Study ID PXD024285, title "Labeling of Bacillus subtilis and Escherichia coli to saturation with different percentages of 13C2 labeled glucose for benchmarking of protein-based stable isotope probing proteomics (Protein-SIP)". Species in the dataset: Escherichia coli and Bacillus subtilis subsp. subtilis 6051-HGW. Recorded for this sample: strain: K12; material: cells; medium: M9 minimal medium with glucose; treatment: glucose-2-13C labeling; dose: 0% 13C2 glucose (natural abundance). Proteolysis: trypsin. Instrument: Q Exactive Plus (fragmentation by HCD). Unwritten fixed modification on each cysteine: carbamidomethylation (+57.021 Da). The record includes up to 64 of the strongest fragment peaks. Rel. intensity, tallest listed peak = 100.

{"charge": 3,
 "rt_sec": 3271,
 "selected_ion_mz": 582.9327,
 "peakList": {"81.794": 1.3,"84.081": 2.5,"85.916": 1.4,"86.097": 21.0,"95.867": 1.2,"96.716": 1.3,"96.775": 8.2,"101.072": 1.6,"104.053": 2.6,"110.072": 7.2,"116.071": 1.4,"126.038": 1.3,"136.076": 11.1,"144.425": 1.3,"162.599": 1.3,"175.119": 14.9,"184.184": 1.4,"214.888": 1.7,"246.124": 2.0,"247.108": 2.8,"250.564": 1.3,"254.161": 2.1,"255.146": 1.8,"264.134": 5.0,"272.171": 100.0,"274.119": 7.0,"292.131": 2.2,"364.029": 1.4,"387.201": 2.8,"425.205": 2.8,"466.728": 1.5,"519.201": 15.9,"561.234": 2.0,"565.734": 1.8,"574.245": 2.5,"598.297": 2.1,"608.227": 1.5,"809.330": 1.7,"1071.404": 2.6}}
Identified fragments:
86.097	Imm-L/I
101.072	a1
110.072	Imm-H
136.076	Imm-Y
175.119	y1
254.161	y2-H2O
255.146	y2-NH3
264.134	a2
272.171	y2
274.119	b2-H2O
292.131	b2
387.201	y3
425.205	b7-H2O^2+
598.297	b5-H2O
809.330	y7
Candidate: QYLPNHNAGSYDDPR
Confidence: very likely, 90%
PTMs: none; Calculated monoisotopic mass: 1745.7758 Da; Explained intensity: 75%; Backbone bonds with an ion: 5 of 14; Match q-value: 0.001; Protein match: Polyamine aminopropyltransferase (speE, P66834); Position in protein: 119-133; Species: Escherichia coli; Precursor neutral mass: 1745.776 Da